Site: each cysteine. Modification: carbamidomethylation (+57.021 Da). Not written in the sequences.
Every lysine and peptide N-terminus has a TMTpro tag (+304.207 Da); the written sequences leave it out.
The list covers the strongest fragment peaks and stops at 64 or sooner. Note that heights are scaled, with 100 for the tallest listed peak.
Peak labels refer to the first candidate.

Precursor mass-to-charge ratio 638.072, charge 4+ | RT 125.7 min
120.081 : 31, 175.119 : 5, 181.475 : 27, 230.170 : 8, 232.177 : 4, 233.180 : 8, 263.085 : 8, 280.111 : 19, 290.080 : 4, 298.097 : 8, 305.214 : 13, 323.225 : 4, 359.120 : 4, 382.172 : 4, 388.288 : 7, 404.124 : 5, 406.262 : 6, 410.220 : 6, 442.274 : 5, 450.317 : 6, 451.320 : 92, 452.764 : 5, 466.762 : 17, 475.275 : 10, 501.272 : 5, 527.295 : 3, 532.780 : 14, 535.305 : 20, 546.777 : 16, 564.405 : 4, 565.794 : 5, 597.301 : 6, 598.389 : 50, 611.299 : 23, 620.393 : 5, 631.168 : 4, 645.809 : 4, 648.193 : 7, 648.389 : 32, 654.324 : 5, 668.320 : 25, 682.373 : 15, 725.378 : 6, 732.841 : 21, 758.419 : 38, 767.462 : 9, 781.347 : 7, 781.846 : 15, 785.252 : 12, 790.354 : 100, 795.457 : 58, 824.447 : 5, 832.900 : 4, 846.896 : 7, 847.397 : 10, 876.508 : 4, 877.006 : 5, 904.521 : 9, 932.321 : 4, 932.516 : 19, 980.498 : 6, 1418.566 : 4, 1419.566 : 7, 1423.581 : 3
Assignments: y1 = 451.320, y2 = 598.389, y3 = 758.419, b1 = 406.262, b2 = 535.305, b3 = 648.389, b4 = 795.457, b5 = 932.516, b5 2+ = 466.762, b6 2+ = 546.777, b7 2+ = 611.299, b8 2+ = 668.320, b9 2+ = 732.841, b10 2+ = 790.354, b11 2+ = 846.896, b10-H2O 2+ = 781.347, b10-NH3 2+ = 781.846, a3 = 620.393, a4 = 767.462, a5 = 904.521, internal CE = 290.080, internal HC = 298.097, internal NED = 359.120, internal CEN = 404.124, imm. F = 120.081, cleaved tag = 305.214, b11 2+ isotope = 847.397
Top hit: TELFHCENEDLVCFK (0.99)
Modifications: only the fixed ones
Molecular formula: C100[13C]14H175N23[15N]4O34S2
Theoretical neutral mass: 2548.2587 Da
Bonds covered: 14 of 14
Species: Mus musculus
Residues whose order the peaks leave open: none

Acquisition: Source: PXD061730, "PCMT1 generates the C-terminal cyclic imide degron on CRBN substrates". Organisms in this study: Homo sapiens and Mus musculus. Sample conditions: run type: fraction series; material: hippocampus; tmt channels: wild type and Crbn knockout mice (4 each); fraction: 7. The protease used was trypsin. The fragmentation method was HCD, and the measurements were made on Orbitrap Eclipse.